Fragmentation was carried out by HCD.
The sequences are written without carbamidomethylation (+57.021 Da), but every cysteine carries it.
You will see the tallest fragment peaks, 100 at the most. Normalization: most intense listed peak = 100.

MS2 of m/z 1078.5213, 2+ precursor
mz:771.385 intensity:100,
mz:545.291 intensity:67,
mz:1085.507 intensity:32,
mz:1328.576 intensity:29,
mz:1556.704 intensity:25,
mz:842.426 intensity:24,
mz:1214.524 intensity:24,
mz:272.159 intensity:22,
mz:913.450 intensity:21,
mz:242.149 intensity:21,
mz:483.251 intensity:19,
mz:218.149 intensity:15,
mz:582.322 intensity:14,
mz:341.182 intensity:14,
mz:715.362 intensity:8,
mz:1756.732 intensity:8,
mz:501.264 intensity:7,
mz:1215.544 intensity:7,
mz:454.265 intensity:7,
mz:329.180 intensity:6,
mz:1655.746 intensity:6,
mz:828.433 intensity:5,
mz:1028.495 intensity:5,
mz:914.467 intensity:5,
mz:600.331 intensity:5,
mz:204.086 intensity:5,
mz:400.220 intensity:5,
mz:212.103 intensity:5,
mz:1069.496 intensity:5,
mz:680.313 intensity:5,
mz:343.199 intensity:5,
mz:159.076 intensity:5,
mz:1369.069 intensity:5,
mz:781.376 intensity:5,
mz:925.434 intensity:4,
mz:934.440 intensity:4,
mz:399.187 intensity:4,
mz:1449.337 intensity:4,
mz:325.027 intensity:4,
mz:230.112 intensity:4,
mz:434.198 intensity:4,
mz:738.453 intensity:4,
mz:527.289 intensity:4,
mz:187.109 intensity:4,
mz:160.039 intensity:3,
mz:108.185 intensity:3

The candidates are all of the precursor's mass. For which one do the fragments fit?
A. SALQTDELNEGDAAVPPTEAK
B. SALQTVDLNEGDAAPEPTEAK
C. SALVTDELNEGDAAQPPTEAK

Answer: B
Matched b and y fragment ions: 7 for A, 17 for B and 4 for C.

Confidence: almost certain, 99%
Annotation: y7 (771.385), y5 (545.291), y11 (1085.507), y13 (1328.576), y15 (1556.704), y8 (842.426), b3 (272.159), y9 (913.450), int. LQ (242.149), b5-H2O (483.251), y2 (218.149), b6-H2O (582.322), b7 (715.362), b5 (501.264), y3-H2O (329.180), y16 (1655.746), b8 (828.433), y10 (1028.495), b6 (600.331), b4 (400.220), int. QT-H2O (212.103), p-H2O²⁺ (1069.496), int. LQT (343.199), b2 (159.076), y18-NH3²⁺ (934.440), int. PTEA (399.187), int. QT (230.112), y5-H2O (527.289)